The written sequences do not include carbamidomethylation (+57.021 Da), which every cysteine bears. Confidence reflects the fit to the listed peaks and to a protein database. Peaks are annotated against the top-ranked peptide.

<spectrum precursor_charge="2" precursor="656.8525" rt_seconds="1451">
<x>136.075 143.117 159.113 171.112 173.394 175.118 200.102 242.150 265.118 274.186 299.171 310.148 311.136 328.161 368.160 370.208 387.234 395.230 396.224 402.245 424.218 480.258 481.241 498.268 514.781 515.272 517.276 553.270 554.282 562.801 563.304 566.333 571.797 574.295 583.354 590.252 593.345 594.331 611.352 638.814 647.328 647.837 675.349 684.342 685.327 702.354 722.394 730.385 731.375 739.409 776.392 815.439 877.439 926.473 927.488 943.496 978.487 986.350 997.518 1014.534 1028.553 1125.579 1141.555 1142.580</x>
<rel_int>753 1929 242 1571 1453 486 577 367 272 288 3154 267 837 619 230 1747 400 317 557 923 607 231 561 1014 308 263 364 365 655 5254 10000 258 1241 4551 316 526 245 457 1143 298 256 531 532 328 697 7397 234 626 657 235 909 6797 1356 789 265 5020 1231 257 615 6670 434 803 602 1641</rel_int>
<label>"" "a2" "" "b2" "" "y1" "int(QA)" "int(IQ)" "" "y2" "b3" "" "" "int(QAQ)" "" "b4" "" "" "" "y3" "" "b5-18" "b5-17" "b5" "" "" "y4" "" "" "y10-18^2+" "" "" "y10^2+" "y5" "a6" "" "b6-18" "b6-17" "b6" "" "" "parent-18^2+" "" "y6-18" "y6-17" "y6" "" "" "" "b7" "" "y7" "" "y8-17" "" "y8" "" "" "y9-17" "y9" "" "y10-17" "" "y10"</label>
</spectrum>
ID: GIQAQIQGDQVR
Reliability: 99%
Chemical formula: C54H93N19O19
Error: +0.7 ppm
Matched intensity: 69%
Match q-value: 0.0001
From protein: Nucleotide-binding protein FEAC_04310 (FEAC_04310, A0A0D8FYQ6)
Position in protein: 121-132
Neutral mass: 1311.690 Da
Residues whose order the peaks leave open: G1-I2

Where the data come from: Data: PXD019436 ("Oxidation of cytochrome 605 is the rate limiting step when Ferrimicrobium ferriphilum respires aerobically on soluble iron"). Taxonomy: Ferrimicrobium acidiphilum DSM 19497. Conditions of this sample: run type: fraction series; strain: DSM 19497; material: cells; fraction: basic reverse phase fraction 05. Digestion: trypsin. Instrument: Orbitrap Fusion; fragmentation: HCD.